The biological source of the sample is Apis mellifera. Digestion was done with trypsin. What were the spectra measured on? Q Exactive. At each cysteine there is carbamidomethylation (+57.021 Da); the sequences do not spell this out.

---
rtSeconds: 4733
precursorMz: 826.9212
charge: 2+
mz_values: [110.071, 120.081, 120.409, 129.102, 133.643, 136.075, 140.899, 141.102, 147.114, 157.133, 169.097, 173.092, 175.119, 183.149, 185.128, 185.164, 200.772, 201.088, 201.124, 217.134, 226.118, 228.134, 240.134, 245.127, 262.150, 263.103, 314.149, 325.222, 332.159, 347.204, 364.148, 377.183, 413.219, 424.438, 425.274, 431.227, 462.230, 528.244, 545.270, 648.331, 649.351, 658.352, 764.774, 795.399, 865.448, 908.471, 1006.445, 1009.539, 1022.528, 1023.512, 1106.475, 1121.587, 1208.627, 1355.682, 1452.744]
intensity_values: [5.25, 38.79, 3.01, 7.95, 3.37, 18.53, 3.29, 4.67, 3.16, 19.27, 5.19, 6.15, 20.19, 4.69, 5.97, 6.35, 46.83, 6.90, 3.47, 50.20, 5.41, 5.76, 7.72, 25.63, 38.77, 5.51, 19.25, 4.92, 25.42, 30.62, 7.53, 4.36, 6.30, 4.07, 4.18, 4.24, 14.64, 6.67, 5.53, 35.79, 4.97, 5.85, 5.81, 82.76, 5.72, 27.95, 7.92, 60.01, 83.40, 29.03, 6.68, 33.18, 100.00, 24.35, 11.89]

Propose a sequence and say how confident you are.
AEPFSVNLFSVDATR
Posterior probability: 99%

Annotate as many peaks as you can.
120.081 -> imm. F; 173.092 -> a2; 175.119 -> y1; 201.088 -> b2; 217.134 -> internal PF-CO; 228.134 -> internal NL; 245.127 -> internal PF; 314.149 -> internal PFS-H2O; 332.159 -> internal PFS; 347.204 -> y3; 431.227 -> internal PFSV; 462.230 -> y4; 545.270 -> internal PFSVN; 648.331 -> y6; 658.352 -> internal PFSVNL; 795.399 -> y7; 1022.528 -> y9; 1121.587 -> y10; 1208.627 -> y11; 1355.682 -> y12; 1452.744 -> y13

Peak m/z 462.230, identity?
m/z 462.230 is assigned as y4, that is, the last 4 residues (DATR), charge 1+.